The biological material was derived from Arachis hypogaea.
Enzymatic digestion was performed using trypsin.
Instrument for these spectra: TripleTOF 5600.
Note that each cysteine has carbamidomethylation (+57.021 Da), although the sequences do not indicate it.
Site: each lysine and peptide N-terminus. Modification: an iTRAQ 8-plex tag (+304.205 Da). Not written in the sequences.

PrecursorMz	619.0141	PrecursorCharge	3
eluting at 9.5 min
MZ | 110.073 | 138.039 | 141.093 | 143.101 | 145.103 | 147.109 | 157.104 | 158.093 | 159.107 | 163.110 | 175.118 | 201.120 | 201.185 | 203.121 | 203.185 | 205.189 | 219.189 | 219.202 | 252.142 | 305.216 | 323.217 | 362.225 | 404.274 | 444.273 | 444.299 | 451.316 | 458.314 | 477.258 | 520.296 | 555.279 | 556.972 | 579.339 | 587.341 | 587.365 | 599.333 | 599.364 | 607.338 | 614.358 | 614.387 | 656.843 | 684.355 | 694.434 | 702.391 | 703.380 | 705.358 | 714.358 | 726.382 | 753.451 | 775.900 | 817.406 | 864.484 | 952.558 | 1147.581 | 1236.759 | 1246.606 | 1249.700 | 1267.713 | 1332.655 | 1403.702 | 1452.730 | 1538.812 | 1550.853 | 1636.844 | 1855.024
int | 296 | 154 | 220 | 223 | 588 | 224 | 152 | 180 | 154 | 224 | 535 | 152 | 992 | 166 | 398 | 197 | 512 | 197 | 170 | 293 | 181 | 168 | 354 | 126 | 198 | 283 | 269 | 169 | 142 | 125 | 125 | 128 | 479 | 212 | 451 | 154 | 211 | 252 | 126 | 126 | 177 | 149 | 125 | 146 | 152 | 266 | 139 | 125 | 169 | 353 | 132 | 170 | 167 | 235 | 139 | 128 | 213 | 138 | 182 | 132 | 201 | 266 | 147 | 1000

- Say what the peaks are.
  y1 175.118, y4 458.314, y5 587.341, y6 702.391, y7 817.406, y8 1249.700, y10^2+ 726.382, b1 404.274, y1-NH3 158.093, y6-H2O 684.355, b9-NH3^2+ 775.900, precursor 1855.024

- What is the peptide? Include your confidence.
  VSDKDDEGIIR (0.99)

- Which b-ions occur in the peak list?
  b1.

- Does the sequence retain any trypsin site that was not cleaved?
  The enzyme failed to cut after K4, giving a count of 1.

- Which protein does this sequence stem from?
  Protein argonaute (Ahy_A07g031552, A0A445C479), residues 696 to 706.